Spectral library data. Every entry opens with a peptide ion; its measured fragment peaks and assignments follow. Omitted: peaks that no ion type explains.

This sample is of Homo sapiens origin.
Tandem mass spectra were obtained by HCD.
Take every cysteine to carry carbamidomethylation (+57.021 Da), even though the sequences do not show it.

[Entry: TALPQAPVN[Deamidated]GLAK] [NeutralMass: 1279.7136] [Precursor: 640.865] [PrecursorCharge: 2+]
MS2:
129.10[3%] y1-H2O
145.10[11%] a2
147.11[5%] y1
173.09[38%] b2
198.12[3%] internal PQ-CO
218.15[2%] y2
226.12[31%] internal PQ
242.15[2%] internal GLA
286.18[10%] b3
297.16[21%] internal PQA
312.15[2%] internal PVN[Deamidated]
350.20[2%] y7++
388.26[12%] y4
410.24[2%] internal ALPQ
449.75[2%] y9++
482.26[1%] internal PVN[Deamidated]GL
489.77[10%] y10-NH3++
493.27[2%] b5-H2O
498.28[100%] y10++
503.28[6%] y5
553.30[2%] internal PVN[Deamidated]GLA
554.82[11%] y11++
582.32[2%] b6
608.30[5%] internal PQAPVN[Deamidated]
699.40[43%] y7
770.44[45%] y8
881.48[6%] y9-NH3
898.49[5%] y9
995.55[58%] y10
END
Chance of being right: 99%

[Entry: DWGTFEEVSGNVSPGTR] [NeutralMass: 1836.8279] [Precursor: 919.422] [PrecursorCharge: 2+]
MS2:
120.08[34%] F immonium
159.09[9%] W immonium
175.12[19%] y1
274.12[26%] a2
277.12[9%] internal FE
284.10[6%] b2-H2O
302.11[29%] b2
343.16[7%] internal SPGT
359.13[16%] b3
406.16[8%] internal FEE
413.21[7%] y4-NH3
430.24[64%] y4
442.17[18%] b4-H2O
460.18[14%] b4
517.27[43%] y5
589.24[10%] b5-H2O
616.34[9%] y6
718.28[6%] b6-H2O
730.38[11%] y7
736.29[7%] b6
787.41[43%] y8
847.32[6%] b7-H2O
865.34[9%] b7
874.44[100%] y9
964.40[7%] b8
973.51[44%] y10
1102.55[40%] y11
1231.59[44%] y12
1378.66[29%] y13
1479.71[6%] y14
1536.73[15%] y15
END
Chance of being right: 99%

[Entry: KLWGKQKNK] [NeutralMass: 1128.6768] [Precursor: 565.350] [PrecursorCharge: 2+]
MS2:
84.04[3%] Q-NH3 immonium
84.08[54%] K-NH3 immonium
86.10[4%] L/I immonium
101.11[6%] a1
129.10[100%] y1-H2O
130.09[5%] y1-NH3
147.11[10%] y1
224.18[4%] b2-H2O
225.16[2%] b2-NH3
242.19[8%] b2
244.13[1%] y2-NH3
261.16[9%] y2
389.25[4%] y3
410.25[2%] b3-H2O
428.26[3%] b3
436.24[4%] y7-NH3++
442.28[2%] internal GKQK
444.76[10%] y7++
483.28[3%] b8-H2O++
492.29[4%] b8++
492.78[3%] y8-NH3++
556.34[17%] p-H2O++
556.83[19%] p-NH3++
702.43[11%] y6
741.44[2%] b6
869.52[4%] b7
871.49[4%] y7-NH3
888.49[22%] y7
983.56[2%] b8
984.55[3%] y8-NH3
1001.58[11%] y8
END
Chance of being right: 99%

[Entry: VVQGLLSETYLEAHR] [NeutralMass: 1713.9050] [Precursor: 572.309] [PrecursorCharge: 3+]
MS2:
101.07[26%] Q immonium
102.06[4%] E immonium
110.07[10%] H immonium
136.08[26%] Y immonium
143.12[8%] internal GL-CO
171.11[8%] internal GL
171.15[100%] a2
173.13[4%] internal LS-CO
175.12[34%] y1
186.09[12%] internal QG
199.14[27%] b2
201.12[5%] internal LS
217.08[9%] internal SE
228.13[9%] internal VQ
265.12[3%] internal TY
285.15[4%] internal VQG
299.17[36%] internal QGL
312.18[10%] y2
318.13[4%] internal SET
327.20[4%] b3
383.21[35%] y3
445.23[4%] y7++
494.25[4%] y4-H2O
509.75[4%] y8++
512.26[37%] y4
544.26[9%] y9-H2O++
553.27[17%] y9++
609.80[5%] y10++
610.31[5%] y10++ iso1
625.34[42%] y5
694.86[4%] y12++
695.36[5%] y12++ iso1
749.89[21%] y13-H2O++
750.38[19%] y13-NH3++
788.40[35%] y6
889.45[49%] y7
1018.49[27%] y8
1087.51[4%] y9-H2O
1105.53[69%] y9
END
Chance of being right: 99%